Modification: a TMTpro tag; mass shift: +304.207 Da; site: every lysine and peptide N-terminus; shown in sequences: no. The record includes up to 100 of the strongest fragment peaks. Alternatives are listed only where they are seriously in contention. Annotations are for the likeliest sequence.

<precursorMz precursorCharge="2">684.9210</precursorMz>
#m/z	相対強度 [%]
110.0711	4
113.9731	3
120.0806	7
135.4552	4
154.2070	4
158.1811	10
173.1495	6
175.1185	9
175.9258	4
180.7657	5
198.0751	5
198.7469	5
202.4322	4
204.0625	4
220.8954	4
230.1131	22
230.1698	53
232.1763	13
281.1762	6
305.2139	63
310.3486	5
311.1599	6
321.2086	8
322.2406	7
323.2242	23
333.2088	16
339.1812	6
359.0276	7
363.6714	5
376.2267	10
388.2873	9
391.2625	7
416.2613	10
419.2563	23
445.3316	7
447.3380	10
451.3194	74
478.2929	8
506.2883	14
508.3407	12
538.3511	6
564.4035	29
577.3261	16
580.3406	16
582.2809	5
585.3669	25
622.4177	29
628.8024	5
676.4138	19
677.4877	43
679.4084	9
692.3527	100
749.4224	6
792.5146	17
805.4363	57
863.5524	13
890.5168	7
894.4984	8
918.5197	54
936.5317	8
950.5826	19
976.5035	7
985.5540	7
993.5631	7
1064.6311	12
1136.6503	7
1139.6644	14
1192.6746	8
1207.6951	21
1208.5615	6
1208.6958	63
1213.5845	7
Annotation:
ion	m/z
y(1) +K	451.32
y(2) +L	564.40
y(3) +L	677.49
y(5) +EG	863.55
y(6) +S	950.58
b(1) +N	419.26
b(2) +S	506.29
b(4) +EG	692.35
b(5) +L	805.44
b(6) +L	918.52
a(1)	391.26
a(2)	478.29
whole tag	305.21
Sequence: NSEGLLK [80%]
Measured neutral mass: 1367.827 Da

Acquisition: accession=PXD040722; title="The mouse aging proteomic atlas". The sample was obtained from Mus musculus. The protease here was trypsin. MS/MS acquired on Orbitrap Fusion Lumos.